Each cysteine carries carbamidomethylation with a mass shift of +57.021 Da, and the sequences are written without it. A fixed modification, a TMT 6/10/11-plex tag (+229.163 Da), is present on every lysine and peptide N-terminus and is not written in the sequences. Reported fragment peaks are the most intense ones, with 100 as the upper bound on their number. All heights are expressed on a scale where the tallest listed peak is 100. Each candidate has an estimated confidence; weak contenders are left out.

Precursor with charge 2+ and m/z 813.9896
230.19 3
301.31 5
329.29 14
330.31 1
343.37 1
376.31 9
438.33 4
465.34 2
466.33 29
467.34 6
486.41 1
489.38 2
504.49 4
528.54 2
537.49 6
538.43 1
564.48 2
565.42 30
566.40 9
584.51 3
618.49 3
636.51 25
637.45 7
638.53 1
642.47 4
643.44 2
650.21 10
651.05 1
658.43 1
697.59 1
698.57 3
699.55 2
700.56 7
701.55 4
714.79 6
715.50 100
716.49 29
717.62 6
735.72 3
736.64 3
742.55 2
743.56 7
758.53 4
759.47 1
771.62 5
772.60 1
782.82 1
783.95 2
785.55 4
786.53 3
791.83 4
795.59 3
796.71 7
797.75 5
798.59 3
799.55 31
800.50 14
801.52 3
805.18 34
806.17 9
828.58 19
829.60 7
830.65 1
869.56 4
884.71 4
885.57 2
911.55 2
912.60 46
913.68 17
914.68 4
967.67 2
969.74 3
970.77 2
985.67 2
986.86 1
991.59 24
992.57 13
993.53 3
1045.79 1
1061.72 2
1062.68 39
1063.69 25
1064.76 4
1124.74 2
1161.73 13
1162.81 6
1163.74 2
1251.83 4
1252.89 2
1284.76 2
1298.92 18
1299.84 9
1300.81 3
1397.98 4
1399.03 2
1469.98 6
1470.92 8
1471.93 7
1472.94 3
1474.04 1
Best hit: VHVAYIPNQK
Estimated confidence: almost certain, 99%
PTMs: only the fixed ones | Chemical formula: C70[13C]8H125N17[15N]2O18 | Monoisotopic mass: 1625.9659 Da | Share of listed intensity explained: 75% | Cleavages seen: 8 of 9 | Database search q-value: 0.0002 | Taxon: Synechococcus elongatus | Observed mass: 1625.965 Da
Peak annotations:
715.50  y4
912.60  b6
1062.68  y7
805.18  prec-H2O++
799.55  b5
565.42  b3
466.33  b2
716.49  y4 isotope
636.51  b4
1063.69  y7 isotope
991.59  y6
828.58  y5
1298.92  y9
913.68  b6 isotope
800.50  b5 isotope
329.29  b1
992.57  y6 isotope
1161.73  y8
650.21  y9++
1299.84  y9 isotope
566.40  b3 isotope
376.31  y1
637.45  b4 isotope
829.60  y5 isotope
467.34  b2 isotope
1162.81  y8 isotope
537.49  a3
301.31  a1
771.62  a5
438.33  a2
1251.83  b9
504.49  y2
1252.89  b9 isotope

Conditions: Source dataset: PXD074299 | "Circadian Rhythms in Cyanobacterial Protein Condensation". Sample source (organism): Synechococcus elongatus PCC 7942 = FACHB-805. Sample conditions: strain: PCC 7942; time: dusk; extract: insoluble pellet fraction. Proteins were cut into peptides with trypsin. Peptides were fragmented with CID and the spectra were recorded on Orbitrap Fusion Lumos. Fragments were measured at unit resolution, so match them within 0.5 m/z.